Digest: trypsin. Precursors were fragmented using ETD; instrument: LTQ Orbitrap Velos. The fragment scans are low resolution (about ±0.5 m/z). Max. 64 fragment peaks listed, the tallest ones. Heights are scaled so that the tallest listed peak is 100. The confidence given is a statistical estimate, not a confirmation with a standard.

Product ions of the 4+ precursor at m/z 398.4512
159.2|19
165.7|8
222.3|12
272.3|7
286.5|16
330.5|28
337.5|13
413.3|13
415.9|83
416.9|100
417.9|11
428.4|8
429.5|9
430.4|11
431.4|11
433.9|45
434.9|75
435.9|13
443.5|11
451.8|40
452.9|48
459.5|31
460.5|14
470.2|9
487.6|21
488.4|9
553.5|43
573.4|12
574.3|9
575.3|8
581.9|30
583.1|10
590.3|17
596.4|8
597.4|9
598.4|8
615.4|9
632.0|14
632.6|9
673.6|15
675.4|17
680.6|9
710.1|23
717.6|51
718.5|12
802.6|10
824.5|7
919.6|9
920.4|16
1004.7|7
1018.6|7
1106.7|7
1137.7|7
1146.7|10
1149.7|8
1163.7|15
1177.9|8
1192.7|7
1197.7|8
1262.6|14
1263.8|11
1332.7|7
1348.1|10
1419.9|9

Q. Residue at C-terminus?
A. Arginine, R.

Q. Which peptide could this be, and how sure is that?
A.
  RRLETEDTSGSPSR (prob. 0.99)

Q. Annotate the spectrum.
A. z1+ = 159.2, z4+ = 430.4, z6+ = 574.3, z7+ = 675.4, z9+ = 919.6, z11+ = 1149.7, z12+ = 1262.6, z12++ = 632.0, z13++ = 710.1, c2++ = 165.7, c3+ = 443.5, c6+ = 802.6, c7++ = 459.5, c8+ = 1018.6, c9++ = 553.5, c10++ = 581.9, c13++ = 717.6